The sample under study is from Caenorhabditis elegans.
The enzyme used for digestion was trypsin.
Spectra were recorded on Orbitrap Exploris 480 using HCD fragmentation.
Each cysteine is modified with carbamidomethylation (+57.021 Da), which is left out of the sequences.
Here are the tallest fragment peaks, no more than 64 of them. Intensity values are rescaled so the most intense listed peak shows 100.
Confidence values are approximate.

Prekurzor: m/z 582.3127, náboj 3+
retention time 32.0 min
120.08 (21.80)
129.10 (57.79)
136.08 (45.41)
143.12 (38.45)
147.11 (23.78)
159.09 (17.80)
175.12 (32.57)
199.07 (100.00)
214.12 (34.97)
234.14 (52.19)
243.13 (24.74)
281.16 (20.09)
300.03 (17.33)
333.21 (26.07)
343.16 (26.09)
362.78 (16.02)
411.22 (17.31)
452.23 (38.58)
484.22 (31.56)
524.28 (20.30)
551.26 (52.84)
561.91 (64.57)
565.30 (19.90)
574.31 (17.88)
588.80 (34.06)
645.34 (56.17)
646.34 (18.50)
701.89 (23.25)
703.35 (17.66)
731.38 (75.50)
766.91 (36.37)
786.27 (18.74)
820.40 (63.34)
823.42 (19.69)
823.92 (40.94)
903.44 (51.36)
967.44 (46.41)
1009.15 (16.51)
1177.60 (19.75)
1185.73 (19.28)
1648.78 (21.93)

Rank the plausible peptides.
VNEIIESTKPISCVR
Conf.: 99%
Close rivals: none

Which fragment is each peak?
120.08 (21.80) none
129.10 (57.79) none
136.08 (45.41) none
143.12 (38.45) none
147.11 (23.78) none
159.09 (17.80) none
175.12 (32.57) y1
199.07 (100.00) none
214.12 (34.97) b2
234.14 (52.19) none
243.13 (24.74) none
281.16 (20.09) none
300.03 (17.33) none
333.21 (26.07) none
343.16 (26.09) b3
362.78 (16.02) none
411.22 (17.31) none
452.23 (38.58) none
484.22 (31.56) none
524.28 (20.30) y9 2+
551.26 (52.84) none
561.91 (64.57) none
565.30 (19.90) none
574.31 (17.88) none
588.80 (34.06) y10 2+
645.34 (56.17) y11 2+
646.34 (18.50) none
701.89 (23.25) y12 2+
703.35 (17.66) none
731.38 (75.50) y6
766.91 (36.37) none
786.27 (18.74) none
820.40 (63.34) none
823.42 (19.69) y14 2+
823.92 (40.94) none
903.44 (51.36) none
967.44 (46.41) none
1009.15 (16.51) none
1177.60 (19.75) none
1185.73 (19.28) none
1648.78 (21.93) none

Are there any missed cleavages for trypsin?
The peptide contains none.